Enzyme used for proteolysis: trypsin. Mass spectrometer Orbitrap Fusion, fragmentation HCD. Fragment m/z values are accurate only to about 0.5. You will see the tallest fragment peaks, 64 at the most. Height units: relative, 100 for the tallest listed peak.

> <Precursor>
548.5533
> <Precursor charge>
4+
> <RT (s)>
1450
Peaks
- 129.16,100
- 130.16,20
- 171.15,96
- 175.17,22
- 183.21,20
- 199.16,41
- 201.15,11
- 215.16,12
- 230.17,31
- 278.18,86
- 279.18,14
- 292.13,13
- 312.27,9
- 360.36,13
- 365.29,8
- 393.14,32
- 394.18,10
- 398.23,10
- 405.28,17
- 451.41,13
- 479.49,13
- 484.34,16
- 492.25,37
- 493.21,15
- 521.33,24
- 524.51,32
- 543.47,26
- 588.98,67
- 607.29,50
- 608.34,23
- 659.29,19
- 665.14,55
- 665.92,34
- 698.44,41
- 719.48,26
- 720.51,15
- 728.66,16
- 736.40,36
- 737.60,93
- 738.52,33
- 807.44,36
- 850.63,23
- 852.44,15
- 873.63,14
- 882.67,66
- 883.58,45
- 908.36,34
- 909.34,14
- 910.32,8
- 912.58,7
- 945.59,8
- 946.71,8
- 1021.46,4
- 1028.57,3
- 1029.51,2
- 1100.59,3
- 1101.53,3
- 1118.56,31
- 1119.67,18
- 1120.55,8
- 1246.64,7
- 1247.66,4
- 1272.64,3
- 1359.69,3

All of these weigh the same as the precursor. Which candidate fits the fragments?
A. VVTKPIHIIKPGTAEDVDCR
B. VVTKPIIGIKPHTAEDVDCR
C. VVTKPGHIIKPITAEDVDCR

VVTKPGHIIKPITAEDVDCR, choice C. Count the b and y ions that match: 16 for A, 17 for B and 24 for C.

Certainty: 99%
Annotation: a2 (171.15); y2 (278.18); y16+++ (588.98); y16++ (882.67); y18+++ (665.14); y5 (607.29); y19+++ (698.44); b2 (199.16); y4 (492.25); y6 (736.40); y7 (807.44); y8 (908.36); y3 (393.14); y10 (1118.56); b7 (719.48); y5 iso1 (608.34); b16++ (850.63); y1 (175.17); y10 iso1 (1119.67); b14++ (728.66); y4 iso1 (493.21); b7 iso1 (720.51); y16-H2O++ (873.63); y8 iso1 (909.34); b7++ (360.36); y3 iso1 (394.18); b9 (945.59); y11 (1246.64); y11 iso1 (1247.66); y9 (1021.46); y10-H2O (1100.59); y12 (1359.69)